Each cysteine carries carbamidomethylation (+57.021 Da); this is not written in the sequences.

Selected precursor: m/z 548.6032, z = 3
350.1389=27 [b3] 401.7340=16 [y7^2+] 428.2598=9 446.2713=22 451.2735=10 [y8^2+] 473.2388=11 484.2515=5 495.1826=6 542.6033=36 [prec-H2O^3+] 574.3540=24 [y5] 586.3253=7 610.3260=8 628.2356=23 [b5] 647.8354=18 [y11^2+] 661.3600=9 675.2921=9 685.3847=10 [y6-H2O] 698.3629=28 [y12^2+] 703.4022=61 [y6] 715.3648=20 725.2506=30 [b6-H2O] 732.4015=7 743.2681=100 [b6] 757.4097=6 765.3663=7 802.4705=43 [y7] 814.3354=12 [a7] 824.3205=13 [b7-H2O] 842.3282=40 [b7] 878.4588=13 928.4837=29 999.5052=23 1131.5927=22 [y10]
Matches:
  [Gln->pyro-Glu]-QHTYDDVVEKVAEK [high, 99%]
Mods: cyclisation to pyroglutamate on the N-terminus
Formula: C72H110N18O26
Explained intensity: 73%
Bonds covered: 8 of 13
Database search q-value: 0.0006
Measured neutral mass: 1642.788 Da
Residues the ladder does not order: Q1-H2, K10-K14

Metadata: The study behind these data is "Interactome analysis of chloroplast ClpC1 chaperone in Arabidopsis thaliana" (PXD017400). The sample originates from Arabidopsis thaliana. Conditions of this sample: material: rosette leaf, StrepTactin affinity eluate. Peptides were produced with trypsin as the protease. Instrument = Q Exactive.